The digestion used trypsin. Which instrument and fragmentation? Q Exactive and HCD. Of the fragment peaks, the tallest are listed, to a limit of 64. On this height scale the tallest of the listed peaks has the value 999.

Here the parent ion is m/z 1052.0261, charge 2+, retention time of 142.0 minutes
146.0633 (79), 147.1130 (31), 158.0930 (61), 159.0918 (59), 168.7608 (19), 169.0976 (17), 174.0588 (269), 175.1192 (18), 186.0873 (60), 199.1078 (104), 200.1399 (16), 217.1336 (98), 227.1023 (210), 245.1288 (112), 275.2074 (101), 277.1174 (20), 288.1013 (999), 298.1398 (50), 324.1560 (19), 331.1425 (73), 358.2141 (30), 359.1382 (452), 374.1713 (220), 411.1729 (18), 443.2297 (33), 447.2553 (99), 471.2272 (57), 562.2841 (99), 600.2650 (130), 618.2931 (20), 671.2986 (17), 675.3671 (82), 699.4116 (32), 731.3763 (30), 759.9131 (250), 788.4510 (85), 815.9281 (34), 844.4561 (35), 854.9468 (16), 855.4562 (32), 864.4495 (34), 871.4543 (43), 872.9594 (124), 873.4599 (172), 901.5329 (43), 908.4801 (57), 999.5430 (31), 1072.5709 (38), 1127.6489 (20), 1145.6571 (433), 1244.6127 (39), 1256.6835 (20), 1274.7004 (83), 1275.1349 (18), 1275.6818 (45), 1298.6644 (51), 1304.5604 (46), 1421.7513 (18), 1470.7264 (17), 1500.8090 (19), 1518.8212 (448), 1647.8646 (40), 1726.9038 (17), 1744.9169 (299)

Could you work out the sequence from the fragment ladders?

With a charge of 2+, the precursor at m/z 1052.0261 amounts to 2102.038 Da as a neutral molecule.

Starting from water plus a proton (19.018), the y series reads from the C-terminus:
y1 147.1130: +128.0952 = K
y2 275.2074: +128.0944 = K
y4 447.2553: +172.0479 = a gap that could be D + G
y5 562.2841: +115.0288 = D
y6 675.3671: +113.0830 = L/I
y7 788.4510: +113.0839 = L/I
y8 901.5329: +113.0819 = L/I
y10 1145.6571: +244.1242 = a gap that could be F + P, or L/I + M
y11 1274.7004: +129.0433 = E
y13 1518.8212: +244.1208 = a gap that could be F + P, or L/I + M
y14 1647.8646: +129.0434 = E
y15 1744.9169: +97.0523 = P
Subtracting the last y ion from MH+: 358.13 = a gap of unknown composition

b ions, from the N-terminus, starting at a proton (1.007):
b1 174.0588: +173.0515 = M with the terminal +42.01
b2 288.1013: +114.0425 = N
b3 359.1382: +71.0369 = A

These singly charged ions give only part of the sequence: (+42.01)-MNAPE[244.1208 Da]E[244.1242 Da]LLLD[172.0479 Da]KK. L = Leu or Ile.

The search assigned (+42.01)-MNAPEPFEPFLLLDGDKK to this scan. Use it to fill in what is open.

244.1208: PF, 244.121 by calculation
244.1242: PF, 244.121 by calculation
172.0479: GD, 172.048 by calculation
Peptide mass: 2102.039 Da (calculated).

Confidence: high
Annotated peaks: 146.06 -> a(1), 147.11 -> y(1), 158.09 -> internal NA-CO, 169.10 -> internal AP, 174.06 -> b(1), 186.09 -> internal NA, 199.11 -> internal PE-CO, 217.13 -> internal PF-CO, 227.10 -> internal PE, 245.13 -> internal PF, 275.21 -> y(2), 277.12 -> internal FE, 288.10 -> b(2), 298.14 -> internal APE, 324.16 -> internal PEP, 331.14 -> a(3), 358.21 -> internal PFL, 359.14 -> b(3), 374.17 -> internal EPF, 447.26 -> y(4), 471.23 -> internal PEPF, 562.28 -> y(5), 600.27 -> internal PEPFE, 618.29 -> internal PFEPF, 675.37 -> y(6), 699.41 -> internal PFLLLD, 731.38 -> internal PFEPFL, 759.91 -> y(13)(2+), 788.45 -> y(7), 815.93 -> y(14)-NH3(2+), 864.45 -> y(15)-NH3(2+), 872.96 -> y(15)(2+), 873.46 -> y(15)(2+)+i, 901.53 -> y(8), 908.48 -> y(16)(2+), 1127.65 -> y(10)-H2O, 1145.66 -> y(10), 1256.68 -> y(11)-H2O, 1274.70 -> y(11), 1500.81 -> y(13)-H2O, 1518.82 -> y(13), 1647.86 -> y(14), 1726.90 -> y(15)-H2O, 1744.92 -> y(15)